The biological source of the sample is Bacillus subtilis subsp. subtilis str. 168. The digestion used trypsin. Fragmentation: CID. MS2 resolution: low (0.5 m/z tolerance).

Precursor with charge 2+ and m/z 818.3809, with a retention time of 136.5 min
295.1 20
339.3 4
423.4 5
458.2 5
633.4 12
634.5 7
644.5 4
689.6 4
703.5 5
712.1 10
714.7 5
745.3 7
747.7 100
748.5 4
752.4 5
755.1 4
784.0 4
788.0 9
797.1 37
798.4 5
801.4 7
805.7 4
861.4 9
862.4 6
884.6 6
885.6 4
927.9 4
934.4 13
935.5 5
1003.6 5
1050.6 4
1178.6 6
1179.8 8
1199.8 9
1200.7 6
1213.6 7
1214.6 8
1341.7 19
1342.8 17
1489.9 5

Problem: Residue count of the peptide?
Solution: Residue count: 14.

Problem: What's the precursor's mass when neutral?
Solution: Taking the proton mass 1.00728 off the m/z and then multiplying by 2 gives 1634.747 Da.

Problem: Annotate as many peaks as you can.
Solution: [(747.7, "y13²⁺"), (295.1, "y2"), (1341.7, "b12"), (1342.8, "b12 13C"), (934.4, "y8"), (633.4, "y5"), (712.1, "y12²⁺"), (1213.6, "b11"), (1178.6, "y10"), (423.4, "y3"), (1003.6, "b9"), (935.5, "y8 13C"), (458.2, "b4")]

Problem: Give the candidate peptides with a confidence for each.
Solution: (carb)-VADEPFEGDPLKFE, good, 85%

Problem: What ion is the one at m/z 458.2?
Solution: m/z 458.2 is assigned as b4, that is, the first 4 residues (VADE), charge 1+.

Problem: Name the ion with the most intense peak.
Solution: m/z 747.7 represents y13²⁺, namely the last 13 residues (ADEPFEGDPLKFE), charge 2+.

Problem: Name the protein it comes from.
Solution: Ferredoxin (fer, P50727), residues 69 to 82.